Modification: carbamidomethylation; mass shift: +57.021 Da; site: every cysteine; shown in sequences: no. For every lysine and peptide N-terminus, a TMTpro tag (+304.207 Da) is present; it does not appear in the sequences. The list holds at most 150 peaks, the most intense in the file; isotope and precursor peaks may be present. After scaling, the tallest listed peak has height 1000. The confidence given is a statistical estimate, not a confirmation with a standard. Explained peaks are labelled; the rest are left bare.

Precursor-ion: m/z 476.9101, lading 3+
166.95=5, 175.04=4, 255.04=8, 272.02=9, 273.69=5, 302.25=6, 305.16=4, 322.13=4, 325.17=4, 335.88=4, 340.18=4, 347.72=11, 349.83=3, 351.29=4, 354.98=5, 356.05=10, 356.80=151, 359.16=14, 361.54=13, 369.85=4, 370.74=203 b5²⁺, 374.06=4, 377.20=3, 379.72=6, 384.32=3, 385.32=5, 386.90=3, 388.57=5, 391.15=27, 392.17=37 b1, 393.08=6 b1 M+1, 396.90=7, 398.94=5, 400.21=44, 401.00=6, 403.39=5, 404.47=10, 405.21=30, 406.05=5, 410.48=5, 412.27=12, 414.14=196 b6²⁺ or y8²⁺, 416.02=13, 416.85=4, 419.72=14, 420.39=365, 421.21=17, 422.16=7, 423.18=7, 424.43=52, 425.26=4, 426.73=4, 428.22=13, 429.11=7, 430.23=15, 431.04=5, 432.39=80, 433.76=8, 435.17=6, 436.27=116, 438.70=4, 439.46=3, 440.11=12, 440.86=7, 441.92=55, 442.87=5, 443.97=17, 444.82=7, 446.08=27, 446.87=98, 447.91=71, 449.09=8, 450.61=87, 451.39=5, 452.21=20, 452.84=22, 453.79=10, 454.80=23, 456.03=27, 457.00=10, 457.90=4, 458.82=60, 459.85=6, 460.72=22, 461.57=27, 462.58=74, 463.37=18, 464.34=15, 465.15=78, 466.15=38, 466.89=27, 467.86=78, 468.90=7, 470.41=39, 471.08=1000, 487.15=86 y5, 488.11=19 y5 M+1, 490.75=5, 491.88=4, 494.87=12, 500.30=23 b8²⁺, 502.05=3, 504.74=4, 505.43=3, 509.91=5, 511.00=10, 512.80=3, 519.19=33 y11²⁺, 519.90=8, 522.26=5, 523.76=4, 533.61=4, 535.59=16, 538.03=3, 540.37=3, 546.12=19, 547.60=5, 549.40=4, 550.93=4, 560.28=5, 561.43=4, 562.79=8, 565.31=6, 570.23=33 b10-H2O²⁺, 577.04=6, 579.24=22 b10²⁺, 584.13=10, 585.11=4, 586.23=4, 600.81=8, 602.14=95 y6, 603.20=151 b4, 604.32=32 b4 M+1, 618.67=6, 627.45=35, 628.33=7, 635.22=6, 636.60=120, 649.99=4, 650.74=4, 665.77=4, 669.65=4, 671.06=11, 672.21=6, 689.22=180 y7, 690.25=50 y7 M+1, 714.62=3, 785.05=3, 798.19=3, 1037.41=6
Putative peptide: SPGGHSDGASPR (confident)
Calculated mass: 1427.7078 Da; Explained intensity: 24%; From protein: Tensin-2 (TNS2, Q63HR2); Location: 991-1002; Observed mass: 1427.708 Da

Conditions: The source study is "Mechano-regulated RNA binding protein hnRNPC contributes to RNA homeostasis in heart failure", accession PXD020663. Source species: Homo sapiens. Peptides were produced with trypsin as the protease. Note that the data were acquired on Orbitrap Fusion Lumos with CID fragmentation. Low-resolution MS/MS; allow 0.5 m/z on fragment masses.